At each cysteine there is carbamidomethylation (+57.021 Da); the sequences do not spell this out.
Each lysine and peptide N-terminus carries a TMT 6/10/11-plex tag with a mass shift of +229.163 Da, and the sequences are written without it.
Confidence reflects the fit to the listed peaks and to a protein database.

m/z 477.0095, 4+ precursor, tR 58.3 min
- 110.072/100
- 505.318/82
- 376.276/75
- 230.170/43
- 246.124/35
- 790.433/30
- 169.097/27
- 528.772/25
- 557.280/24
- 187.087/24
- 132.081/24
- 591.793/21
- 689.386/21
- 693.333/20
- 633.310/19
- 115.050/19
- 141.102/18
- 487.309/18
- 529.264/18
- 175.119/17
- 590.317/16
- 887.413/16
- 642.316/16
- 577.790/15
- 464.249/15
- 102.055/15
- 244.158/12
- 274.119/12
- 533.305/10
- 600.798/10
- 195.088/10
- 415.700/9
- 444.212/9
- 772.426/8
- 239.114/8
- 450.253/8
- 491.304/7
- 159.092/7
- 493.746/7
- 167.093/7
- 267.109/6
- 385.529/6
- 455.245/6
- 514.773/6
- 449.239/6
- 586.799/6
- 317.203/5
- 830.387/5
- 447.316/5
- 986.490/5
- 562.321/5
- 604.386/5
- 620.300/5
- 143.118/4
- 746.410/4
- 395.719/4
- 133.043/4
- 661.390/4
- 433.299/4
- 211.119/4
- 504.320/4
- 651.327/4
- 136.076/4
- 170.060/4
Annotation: 376.28 is y1 +K | 505.32 is y2 +E | 604.39 is y3 +V | 317.20 is b1 +S | 590.32 is b3 +CL | 689.39 is b4 +V | 790.43 is b5 +T | 464.25 is b6^2+ +H | 528.77 is b7^2+ +E | 557.28 is b8^2+ +G | 600.80 is b9^2+ +S | 651.33 is b10^2+ +T | 487.31 is y2-H2O | 244.16 is y2-H2O^2+ | 772.43 is b5-H2O | 455.25 is b6-H2O^2+ | 591.79 is b9-H2O^2+ | 642.32 is b10-H2O^2+ | 449.24 is a2 | 562.32 is a3 | 661.39 is a4 | 211.12 is int. TH-CO | 239.11 is int. TH | 267.11 is int. HE | 102.06 is immonium E | 110.07 is immonium H | 133.04 is immonium C(cam) | 230.17 is whole tag
ID: SCLVTHEGSTVEK - 0.99
Molecular formula: C75[13C]8H139N19[15N]2O27S; Calculated monoisotopic mass: 1904.0079 Da; Mass error: +0.5 ppm; Matched intensity: 59%; Cleavages seen: 11 of 12; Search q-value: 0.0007; Peptide ends: one end was not made by the enzyme; Order not fixed by the main ion series: C2-L3

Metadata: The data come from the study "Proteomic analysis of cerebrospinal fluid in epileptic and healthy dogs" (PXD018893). Sample organism: Canis lupus familiaris. Sample details: material: cerebrospinal fluid. Protein digestion was performed with trypsin. Data acquired on Q Exactive Plus.